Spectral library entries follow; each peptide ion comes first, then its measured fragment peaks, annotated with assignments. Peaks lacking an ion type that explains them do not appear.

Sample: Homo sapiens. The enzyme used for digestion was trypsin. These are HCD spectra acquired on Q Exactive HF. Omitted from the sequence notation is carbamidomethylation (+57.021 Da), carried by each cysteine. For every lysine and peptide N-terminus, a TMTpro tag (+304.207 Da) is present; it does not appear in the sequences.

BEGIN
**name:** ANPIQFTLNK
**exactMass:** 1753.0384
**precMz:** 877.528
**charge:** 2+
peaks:
1378.803[0.08] = y9
1304.743[0.10] = b9 M+1
1303.739[0.08] = b9
1264.760[0.25] = y8
1189.690[0.07] = b8
1076.608[0.12] = b7
1058.598[0.06] = b7-H2O
1054.624[0.23] = y6
1037.600[0.11] = y6-NH3
975.560[0.16] = b6
947.567[0.06] = a6
926.565[0.30] = y5
869.017[0.18] = p-NH3 2+
828.492[0.37] = b5
800.496[0.06] = a5
779.497[0.32] = y4
700.433[0.37] = b4
678.448[0.27] = y3
672.438[0.19] = a4
587.350[0.18] = b3
565.365[0.42] = y2
490.295[1.00] = b2
462.300[0.16] = a2
451.321[0.77] = y1
376.252[0.60] = b1
348.257[0.19] = a1
339.203[0.10] = int PIQ
305.215[0.53] = whole tag
END
Confidence: very strong, 99%